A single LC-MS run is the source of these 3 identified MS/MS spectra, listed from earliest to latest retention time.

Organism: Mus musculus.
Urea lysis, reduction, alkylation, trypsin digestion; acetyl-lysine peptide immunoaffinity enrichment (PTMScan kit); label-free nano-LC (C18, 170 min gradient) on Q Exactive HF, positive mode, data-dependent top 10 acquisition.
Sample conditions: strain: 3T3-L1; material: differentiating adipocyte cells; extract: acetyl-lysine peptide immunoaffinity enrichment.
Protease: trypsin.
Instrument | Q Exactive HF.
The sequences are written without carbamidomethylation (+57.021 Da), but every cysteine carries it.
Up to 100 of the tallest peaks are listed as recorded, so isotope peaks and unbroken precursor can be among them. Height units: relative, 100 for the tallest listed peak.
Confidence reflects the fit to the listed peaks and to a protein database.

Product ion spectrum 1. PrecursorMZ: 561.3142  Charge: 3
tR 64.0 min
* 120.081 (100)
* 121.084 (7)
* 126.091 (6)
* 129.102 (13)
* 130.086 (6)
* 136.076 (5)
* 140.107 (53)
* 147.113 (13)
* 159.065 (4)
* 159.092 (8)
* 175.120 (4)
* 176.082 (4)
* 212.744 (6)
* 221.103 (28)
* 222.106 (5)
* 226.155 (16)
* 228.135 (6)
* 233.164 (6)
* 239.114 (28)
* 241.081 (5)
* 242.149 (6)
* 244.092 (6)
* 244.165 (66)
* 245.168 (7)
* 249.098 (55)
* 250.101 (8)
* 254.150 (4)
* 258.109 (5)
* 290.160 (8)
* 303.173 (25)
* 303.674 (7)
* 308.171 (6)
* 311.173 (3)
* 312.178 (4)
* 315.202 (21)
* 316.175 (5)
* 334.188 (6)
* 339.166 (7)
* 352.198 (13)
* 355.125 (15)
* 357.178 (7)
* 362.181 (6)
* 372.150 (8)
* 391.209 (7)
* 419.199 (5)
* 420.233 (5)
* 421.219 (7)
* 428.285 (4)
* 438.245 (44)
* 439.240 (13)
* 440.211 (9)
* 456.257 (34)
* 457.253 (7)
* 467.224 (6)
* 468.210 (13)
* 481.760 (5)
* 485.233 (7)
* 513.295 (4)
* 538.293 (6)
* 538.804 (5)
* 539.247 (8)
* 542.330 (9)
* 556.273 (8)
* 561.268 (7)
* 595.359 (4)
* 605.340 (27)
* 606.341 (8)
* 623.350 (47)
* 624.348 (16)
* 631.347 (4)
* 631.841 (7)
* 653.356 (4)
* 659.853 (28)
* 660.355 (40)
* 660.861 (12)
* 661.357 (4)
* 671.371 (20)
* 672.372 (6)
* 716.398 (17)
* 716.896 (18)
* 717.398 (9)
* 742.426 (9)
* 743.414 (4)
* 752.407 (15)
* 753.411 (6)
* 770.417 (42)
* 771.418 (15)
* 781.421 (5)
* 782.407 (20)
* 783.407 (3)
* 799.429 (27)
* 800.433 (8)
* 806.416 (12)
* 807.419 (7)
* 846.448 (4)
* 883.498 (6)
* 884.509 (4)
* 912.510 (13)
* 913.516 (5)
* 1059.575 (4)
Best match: HTISK[+56.0262]FLQENLAPK
Reliability: fairly high
Fragment assignments: 120.08 [immonium F], 121.08 [immonium F iso1], 129.10 [y1-H2O], 130.09 [y1-NH3], 147.11 [y1], 221.10 [b2-H2O], 222.11 [b2-H2O iso1], 226.16 [y2-H2O], 228.14 [NL internal], 239.11 [b2], 242.15 [LQ internal], 244.09 [EN internal], 244.17 [y2], 245.17 [y2 iso1], 258.11 [QE internal], 303.17 [b5-H2O²⁺], 303.67 [b5-H2O²⁺ iso1], 312.18 [b5²⁺], 315.20 [y3], 334.19 [b3-H2O], 339.17 [ENL-H2O internal], 352.20 [b3], 357.18 [ENL internal], 372.15 [QEN internal], 391.21 [y7-H2O²⁺], 421.22 [b4-H2O], 428.29 [y4], 485.23 [LQEN internal], 542.33 [y5], 595.36 [a5], 605.34 [b5-H2O], 606.34 [b5-H2O iso1], 623.35 [b5], 624.35 [b5 iso1], 653.36 [y6-H2O], 671.37 [y6], 672.37 [y6 iso1], 742.43 [a6], 752.41 [b6-H2O], 753.41 [b6-H2O iso1], 770.42 [b6], 771.42 [b6 iso1], 781.42 [y7-H2O], 782.41 [y7-NH3], 783.41 [y7-NH3 iso1], 799.43 [y7], 800.43 [y7 iso1], 883.50 [b7], 884.51 [b7 iso1], 912.51 [y8], 913.52 [y8 iso1], 1059.58 [y9]

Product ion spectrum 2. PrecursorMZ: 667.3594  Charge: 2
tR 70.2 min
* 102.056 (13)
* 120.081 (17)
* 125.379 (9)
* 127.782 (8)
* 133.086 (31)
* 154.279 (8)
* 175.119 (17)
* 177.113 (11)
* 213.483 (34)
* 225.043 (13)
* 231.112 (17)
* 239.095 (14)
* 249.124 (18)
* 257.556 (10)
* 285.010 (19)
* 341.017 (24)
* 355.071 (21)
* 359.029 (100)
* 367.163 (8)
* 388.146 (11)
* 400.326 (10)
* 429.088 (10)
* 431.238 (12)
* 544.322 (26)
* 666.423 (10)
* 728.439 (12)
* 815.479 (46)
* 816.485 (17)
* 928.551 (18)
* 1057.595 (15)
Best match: EFELSK[+56.0262]LQQR
Reliability: fairly high
Fragment assignments: 102.06 [a1], 120.08 [immonium F], 175.12 [y1], 249.12 [a2], 388.15 [b3-H2O], 431.24 [y3], 544.32 [y4], 728.44 [y5], 815.48 [y6], 816.49 [y6 iso1], 928.55 [y7], 1057.60 [y8]

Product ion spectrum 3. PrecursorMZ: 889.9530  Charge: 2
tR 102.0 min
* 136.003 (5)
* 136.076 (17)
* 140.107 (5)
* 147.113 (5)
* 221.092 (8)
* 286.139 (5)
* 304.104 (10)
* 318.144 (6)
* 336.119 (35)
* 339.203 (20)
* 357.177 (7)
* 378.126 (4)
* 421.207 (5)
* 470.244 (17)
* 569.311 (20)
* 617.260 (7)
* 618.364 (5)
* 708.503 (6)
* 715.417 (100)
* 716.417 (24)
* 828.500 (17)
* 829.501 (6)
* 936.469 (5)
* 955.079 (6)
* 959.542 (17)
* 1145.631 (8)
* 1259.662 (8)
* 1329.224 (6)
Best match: YGDLANWMIPGK[+56.0262]MVK
Reliability: fairly high
Fragment assignments: 136.08 [immonium Y], 147.11 [y1], 221.09 [b2], 286.14 [GDL internal], 336.12 [b3], 339.20 [PGK[+56.0262] internal], 357.18 [GDLA internal], 470.24 [PGK[+56.0262]M internal], 569.31 [PGK[+56.0262]MV internal], 617.26 [b6-NH3], 618.36 [y5], 715.42 [y6], 716.42 [y6 iso1], 828.50 [y7], 829.50 [y7 iso1], 959.54 [y8], 1259.66 [y10]